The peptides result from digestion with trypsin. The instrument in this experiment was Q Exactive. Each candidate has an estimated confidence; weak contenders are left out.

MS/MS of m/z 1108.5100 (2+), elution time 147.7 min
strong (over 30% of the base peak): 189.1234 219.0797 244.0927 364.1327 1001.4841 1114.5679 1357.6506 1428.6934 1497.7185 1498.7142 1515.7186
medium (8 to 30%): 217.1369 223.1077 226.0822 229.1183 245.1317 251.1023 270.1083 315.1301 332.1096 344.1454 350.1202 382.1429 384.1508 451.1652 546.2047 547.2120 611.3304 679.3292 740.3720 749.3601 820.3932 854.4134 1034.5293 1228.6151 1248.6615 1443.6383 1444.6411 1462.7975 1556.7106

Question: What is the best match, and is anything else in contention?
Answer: GVFHGIENFINEASYMSMLG
Confidence: 99%

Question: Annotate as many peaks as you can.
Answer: b10 1114.5679; b9 1001.4841; internal-EN 244.0927; b12 1357.6506; internal-MS 219.0797; b13 1428.6934; b14-H2O 13C 1498.7142; y2 189.1234; b14-H2O 1497.7185; internal-SYM-H2O 364.1327; b14 1515.7186; b7 740.3720; b11 1228.6151; internal-NEA 315.1301; internal-SY 251.1023; b6 611.3304; b8 854.4134; b12++ 679.3292; internal-MSM 350.1202; internal-ML-CO 217.1369; internal-SY-CO 223.1077; internal-SYM 382.1429; internal-ML 245.1317; internal-MSM-H2O 332.1096; b14-H2O++ 749.3601; internal-EN-H2O 226.0822